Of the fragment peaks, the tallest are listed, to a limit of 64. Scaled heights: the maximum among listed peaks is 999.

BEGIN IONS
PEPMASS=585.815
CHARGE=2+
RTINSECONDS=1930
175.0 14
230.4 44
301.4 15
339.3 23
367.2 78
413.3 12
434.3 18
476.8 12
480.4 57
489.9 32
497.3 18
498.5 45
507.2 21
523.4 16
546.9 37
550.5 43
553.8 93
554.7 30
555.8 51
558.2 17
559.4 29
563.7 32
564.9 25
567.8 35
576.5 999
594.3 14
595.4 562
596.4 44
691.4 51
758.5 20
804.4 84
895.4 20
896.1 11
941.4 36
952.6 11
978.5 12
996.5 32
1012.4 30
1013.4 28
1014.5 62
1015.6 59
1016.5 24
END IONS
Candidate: [TMT6plex]-HIDYHTR [99%]
Modified residues: a TMT 6/10/11-plex tag on the N-terminus
Elemental formula: C49[13C]4H80N15[15N]O14
Intensity explained: 34%
Cleavages seen: 5 of 6
Source protein: Arsenite methyltransferase (PAPYR_6075, A0ABQ8UL97)
Residues: 114-120
Taxon: Paratrimastix pyriformis
Measured neutral mass: 1169.615 Da
Order not fixed by the main ion series: H5-T6
Identified fragments:
413.3	y3
691.4	y5
804.4	y6
367.2	b1
480.4	b2
595.4	b3
758.5	b4
996.5	b6
978.5	b6-H2O
339.3	a1
596.4	b3 iso1

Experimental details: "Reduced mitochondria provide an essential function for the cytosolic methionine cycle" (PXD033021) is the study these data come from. Sample species: Paratrimastix pyriformis. Experimental condition: material: cells; tmt channels: differential centrifugation subcellular fractions (LOPIT). Proteolytic enzyme: trypsin. Instrument: Orbitrap Fusion; fragmentation: CID. Fragment m/z values are accurate only to about 0.5.